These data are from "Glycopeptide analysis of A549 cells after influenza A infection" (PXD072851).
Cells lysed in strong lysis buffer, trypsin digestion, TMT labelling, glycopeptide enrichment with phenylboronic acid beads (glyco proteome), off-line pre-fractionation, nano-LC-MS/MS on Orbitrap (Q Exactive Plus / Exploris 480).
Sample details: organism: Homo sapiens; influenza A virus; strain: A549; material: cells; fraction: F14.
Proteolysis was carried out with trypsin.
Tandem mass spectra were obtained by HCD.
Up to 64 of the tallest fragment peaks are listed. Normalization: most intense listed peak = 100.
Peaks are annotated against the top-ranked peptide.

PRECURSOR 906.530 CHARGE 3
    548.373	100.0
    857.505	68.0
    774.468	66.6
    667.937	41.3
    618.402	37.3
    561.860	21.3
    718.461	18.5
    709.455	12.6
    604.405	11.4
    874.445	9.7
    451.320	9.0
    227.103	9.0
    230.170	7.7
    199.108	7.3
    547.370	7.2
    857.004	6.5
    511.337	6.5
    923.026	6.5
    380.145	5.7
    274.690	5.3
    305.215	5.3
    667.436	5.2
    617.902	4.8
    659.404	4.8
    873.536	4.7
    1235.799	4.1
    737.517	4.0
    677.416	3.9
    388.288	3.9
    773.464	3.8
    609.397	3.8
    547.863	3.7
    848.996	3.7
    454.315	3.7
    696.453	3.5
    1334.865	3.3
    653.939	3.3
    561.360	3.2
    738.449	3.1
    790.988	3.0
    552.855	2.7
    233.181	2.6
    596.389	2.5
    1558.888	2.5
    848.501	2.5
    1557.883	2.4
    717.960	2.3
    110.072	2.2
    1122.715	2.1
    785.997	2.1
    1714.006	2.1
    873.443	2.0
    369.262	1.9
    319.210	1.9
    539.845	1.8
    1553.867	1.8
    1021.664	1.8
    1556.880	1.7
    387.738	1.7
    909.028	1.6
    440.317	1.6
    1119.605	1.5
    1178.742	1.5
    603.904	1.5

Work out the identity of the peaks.
199.108 -> internal PE-28 | 227.103 -> internal PE | 274.690 -> y2(2+) | 305.215 -> intact tag | 369.262 -> b1(2+) | 380.145 -> internal TYD | 387.738 -> y4(2+) | 451.320 -> y1 | 454.315 -> b3(2+) | 511.337 -> b4(2+) | 548.373 -> y2 | 552.855 -> b5-18(2+) | 561.860 -> b5(2+) | 609.397 -> b6-18(2+) | 618.402 -> b6(2+) | 659.404 -> y3-18 | 667.937 -> b7(2+) | 677.416 -> y3 | 709.455 -> b8-18(2+) | 718.461 -> b8(2+) | 737.517 -> b1 | 774.468 -> y4 | 790.988 -> b9-18(2+) | 848.501 -> b10-18(2+) | 848.996 -> b10-17(2+) | 857.505 -> b10(2+) | 873.536 -> y5 | 923.026 -> b11(2+) | 1021.664 -> b4 | 1119.605 -> y7 | 1122.715 -> b5 | 1235.799 -> b6 | 1334.865 -> b7 | 1714.006 -> b10

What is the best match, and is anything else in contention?
(+304.21)-K(+304.21)GINTLVTYDMVPEPK(+304.21)
Chance of being right: 0.99